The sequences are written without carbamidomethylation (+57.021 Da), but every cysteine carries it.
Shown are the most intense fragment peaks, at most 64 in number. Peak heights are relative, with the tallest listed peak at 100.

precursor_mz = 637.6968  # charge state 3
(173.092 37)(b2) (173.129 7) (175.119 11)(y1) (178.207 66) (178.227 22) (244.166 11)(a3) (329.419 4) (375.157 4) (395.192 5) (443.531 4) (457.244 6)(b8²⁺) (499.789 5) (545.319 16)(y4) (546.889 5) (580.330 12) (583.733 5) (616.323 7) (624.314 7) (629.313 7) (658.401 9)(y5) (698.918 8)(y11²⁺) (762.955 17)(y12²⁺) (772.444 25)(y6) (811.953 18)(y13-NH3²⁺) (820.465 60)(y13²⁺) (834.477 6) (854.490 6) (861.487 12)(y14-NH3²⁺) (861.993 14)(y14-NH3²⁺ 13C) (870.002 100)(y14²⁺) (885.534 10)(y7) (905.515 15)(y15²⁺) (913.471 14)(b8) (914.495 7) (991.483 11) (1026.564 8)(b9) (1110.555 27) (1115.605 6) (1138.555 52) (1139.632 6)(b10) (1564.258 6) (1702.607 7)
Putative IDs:
1) TAVDQIREILNINQKR (0.99)
PTMs: none; Elemental formula: C81H143N27O26; Calculated mass: 1910.0698 Da; Precursor mass error: -0.6 ppm; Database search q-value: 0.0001; Measured neutral mass: 1910.069 Da; Order not fixed by the main ion series: I6-E8, N13-K15

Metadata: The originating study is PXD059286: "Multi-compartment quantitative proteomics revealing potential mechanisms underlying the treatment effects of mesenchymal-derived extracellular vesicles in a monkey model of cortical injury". This one is from Macaca mulatta. Conditions of this sample: material: depleted plasma; health: cortical injury of primary motor cortex; time: 14 days after injury (before second infusion). The digesting enzyme was trypsin. Mass spectrometer Orbitrap Fusion Lumos, fragmentation HCD.